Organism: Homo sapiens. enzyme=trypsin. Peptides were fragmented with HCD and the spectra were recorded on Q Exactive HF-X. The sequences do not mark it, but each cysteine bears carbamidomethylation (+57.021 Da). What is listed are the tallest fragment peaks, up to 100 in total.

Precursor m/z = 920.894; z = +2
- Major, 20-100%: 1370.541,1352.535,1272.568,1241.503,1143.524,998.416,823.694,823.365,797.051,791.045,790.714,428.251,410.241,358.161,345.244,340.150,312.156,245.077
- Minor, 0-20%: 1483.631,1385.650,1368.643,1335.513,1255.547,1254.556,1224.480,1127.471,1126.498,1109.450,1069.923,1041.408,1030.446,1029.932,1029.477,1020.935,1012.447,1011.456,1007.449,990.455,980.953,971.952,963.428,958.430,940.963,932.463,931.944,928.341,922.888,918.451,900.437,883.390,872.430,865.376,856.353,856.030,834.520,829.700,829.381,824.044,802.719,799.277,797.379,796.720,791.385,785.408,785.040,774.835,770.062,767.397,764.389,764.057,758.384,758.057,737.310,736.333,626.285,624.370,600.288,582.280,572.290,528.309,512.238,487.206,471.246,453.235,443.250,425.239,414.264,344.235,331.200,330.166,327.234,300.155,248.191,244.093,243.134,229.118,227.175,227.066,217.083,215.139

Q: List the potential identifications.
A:
- EDILENEDEQNS(ph)PPK(+4) (prob. 99%)

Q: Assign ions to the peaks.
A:
215.14	int. LE-CO
217.08	a2
227.07	b2-H2O
227.18	int. IL
229.12	int. DI
243.13	int. LE
244.09	int. EN
245.08	b2
248.19	y2
327.23	y3-H2O
330.17	a3
340.15	b3-H2O
345.24	y3
358.16	b3
414.26	y4-H3PO4
443.25	a4
453.24	b4-H2O
471.25	b4
512.24	y4
528.31	y5-H3PO4
572.29	a5
582.28	b5-H2O
600.29	b5
626.29	y5
736.33	y6-H2O
785.41	y7-H3PO4
865.38	y7-H2O
883.39	y7
900.44	y8-H3PO4
998.42	y8
1029.48	y9-H3PO4
1109.45	y9-H2O
1143.52	y10-H3PO4
1224.48	y10-NH3
1241.50	y10
1272.57	y11-H3PO4
1352.54	y11-H2O
1370.54	y11
1385.65	y12-H3PO4
1483.63	y12

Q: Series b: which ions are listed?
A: b2, b3, b4 and b5.

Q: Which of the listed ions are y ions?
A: y2, y3, y4, y5, y7, y8, y10, y11 and y12.

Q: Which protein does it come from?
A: Sister chromatid cohesion protein PDS5 homolog B (PDS5B, Q9NTI5), residues 1272 to 1286.